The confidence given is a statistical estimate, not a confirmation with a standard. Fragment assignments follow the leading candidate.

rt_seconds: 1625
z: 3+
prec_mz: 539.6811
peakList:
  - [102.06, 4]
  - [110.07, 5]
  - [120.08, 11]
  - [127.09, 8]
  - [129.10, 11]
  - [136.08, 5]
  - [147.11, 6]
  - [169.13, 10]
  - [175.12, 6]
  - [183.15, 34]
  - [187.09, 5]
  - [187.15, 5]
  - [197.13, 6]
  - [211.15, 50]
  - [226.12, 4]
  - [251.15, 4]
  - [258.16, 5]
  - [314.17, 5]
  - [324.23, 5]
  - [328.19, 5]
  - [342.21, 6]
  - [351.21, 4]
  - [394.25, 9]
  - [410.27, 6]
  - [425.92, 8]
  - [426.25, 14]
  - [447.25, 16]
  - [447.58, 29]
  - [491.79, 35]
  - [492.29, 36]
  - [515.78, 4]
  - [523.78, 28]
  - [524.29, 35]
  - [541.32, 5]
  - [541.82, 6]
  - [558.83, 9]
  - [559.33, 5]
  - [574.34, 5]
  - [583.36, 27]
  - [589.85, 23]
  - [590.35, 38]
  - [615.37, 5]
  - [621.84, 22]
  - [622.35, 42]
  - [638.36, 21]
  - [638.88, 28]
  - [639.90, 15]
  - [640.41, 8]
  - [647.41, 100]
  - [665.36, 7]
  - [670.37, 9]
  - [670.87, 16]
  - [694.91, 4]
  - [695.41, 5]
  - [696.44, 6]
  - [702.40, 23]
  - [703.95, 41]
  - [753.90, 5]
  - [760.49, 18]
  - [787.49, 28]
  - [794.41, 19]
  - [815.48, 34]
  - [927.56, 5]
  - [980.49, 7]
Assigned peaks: 102.06: imm(E); 129.10: y1-H2O; 147.11: y1; 183.15: a2; 211.15: b2; 314.17: int(LEA); 324.23: b3; 647.41: y11 2+; 703.95: y12 2+; 760.49: y13 2+; 927.56: y8
Proposed peptide: PLIPLRPLLEATRK
Conf.: 90%
Mods: none
Calculated monoisotopic mass: 1616.0137 Da
Precursor error: +4.8 ppm
Cleavages seen: 5 of 13
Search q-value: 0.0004
Further peaks fit a co-eluting peptide: VWESNIFGK, 2+, precursor 540.28. Ions: 351.21: y3; 665.36: y6; 794.41: y7; 980.49: y8

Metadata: The sample is from Acididesulfobacillus acetoxydans. Conditions of this sample: strain: DSM 29876; material: cells; medium: anoxic basal medium with glycerol and yeast extract; time: mid-exponential phase; treatment: sulfate as electron acceptor (20 mM sulfate). Peptides were produced with trypsin as the protease. Instrument: Orbitrap Exploris 480; fragmentation: HCD.